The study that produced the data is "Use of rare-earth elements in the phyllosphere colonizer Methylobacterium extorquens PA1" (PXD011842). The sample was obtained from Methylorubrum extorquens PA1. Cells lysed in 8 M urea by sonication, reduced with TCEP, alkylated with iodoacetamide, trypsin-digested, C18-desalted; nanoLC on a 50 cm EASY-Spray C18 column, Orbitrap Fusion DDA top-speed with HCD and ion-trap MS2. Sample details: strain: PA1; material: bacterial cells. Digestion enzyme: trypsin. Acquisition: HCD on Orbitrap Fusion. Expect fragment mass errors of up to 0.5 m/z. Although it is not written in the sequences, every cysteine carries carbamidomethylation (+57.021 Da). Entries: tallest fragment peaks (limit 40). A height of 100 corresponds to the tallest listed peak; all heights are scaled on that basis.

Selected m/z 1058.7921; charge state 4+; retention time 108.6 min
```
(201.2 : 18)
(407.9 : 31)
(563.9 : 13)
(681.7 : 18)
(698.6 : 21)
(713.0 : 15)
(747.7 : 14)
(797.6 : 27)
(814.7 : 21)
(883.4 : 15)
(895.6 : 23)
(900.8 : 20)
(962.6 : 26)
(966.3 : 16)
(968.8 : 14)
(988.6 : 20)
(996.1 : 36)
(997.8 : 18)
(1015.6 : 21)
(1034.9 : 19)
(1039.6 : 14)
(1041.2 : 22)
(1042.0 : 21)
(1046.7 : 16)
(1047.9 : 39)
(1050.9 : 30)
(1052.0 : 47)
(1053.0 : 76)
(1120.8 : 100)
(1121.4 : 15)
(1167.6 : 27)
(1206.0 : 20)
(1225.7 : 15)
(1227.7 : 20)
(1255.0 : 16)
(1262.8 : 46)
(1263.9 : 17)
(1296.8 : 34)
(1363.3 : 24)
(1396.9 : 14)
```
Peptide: VAPETLWELGAEVISIGVEPDGFNINHDVGSTAPETLVQK (low)
Measured neutral mass: 4231.139 Da
Annotation: 407.9 is y7²⁺, 698.6 is b13²⁺, 797.6 is b7, 814.7 is y7, 968.8 is y9-H2O, 997.8 is b19²⁺, 1039.6 is b9, 1167.6 is b11, 1206.0 is b23²⁺, 1262.8 is y24²⁺ or b24²⁺, 1296.8 is b12